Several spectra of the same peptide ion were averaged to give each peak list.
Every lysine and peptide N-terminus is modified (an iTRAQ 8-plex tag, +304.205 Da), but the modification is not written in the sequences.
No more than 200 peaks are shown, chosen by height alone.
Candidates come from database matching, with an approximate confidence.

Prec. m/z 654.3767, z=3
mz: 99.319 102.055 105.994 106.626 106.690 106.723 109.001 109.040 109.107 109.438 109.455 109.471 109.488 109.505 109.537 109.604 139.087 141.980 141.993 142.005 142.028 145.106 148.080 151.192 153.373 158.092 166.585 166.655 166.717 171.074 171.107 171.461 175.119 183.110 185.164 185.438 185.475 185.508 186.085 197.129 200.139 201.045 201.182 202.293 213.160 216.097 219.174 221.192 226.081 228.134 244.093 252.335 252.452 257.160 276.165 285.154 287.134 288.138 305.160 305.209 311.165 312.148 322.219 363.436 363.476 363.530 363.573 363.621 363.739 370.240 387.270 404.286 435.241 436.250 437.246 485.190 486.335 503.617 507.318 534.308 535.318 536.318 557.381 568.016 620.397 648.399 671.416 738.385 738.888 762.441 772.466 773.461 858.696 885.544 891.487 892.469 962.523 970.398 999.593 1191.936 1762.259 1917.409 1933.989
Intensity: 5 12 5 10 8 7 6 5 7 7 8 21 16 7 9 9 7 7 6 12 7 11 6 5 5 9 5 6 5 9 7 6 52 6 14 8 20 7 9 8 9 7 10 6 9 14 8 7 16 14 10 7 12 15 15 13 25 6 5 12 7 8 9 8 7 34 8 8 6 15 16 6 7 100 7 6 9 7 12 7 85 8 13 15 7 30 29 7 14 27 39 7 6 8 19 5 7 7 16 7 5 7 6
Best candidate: MVLNEANLTNAVLVR (almost certain)
Theoretical neutral mass: 1960.1082 Da
Share of listed intensity explained: 55%
From protein: Thylakoid lumenal protein TL20.3, chloroplastic (TL20.3, Q8H1Q1)
Protein positions: 174-188
Species: Arabidopsis thaliana
Matched peaks:
- 102.06: Imm-E
- 158.09: y1-NH3
- 175.12: y1
- 185.16: internal VL-CO
- 186.09: internal AN
- 200.14: internal LN-CO
- 213.16: internal VL
- 216.10: internal TN
- 226.08: internal NE-H2O
- 228.13: internal LN
- 244.09: internal NE
- 257.16: y2-NH3
- 285.15: internal NAV
- 287.13: internal TNA
- 288.14: internal TNA+i
- 305.21: whole tag
- 370.24: y3-NH3
- 387.27: y3
- 436.25: b1
- 437.25: b1+i
- 486.34: y4
- 507.32: a2
- 535.32: b2
- 536.32: b2+i
- 557.38: y5
- 620.40: a3
- 648.40: b3
- 671.42: y6
- 762.44: b4
- 772.47: y7
- 773.46: y7+i
- 885.54: y8
- 891.49: b5
- 962.52: b6
- 999.59: y9

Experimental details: This sample is of Arabidopsis thaliana origin. Fragmentation by HCD.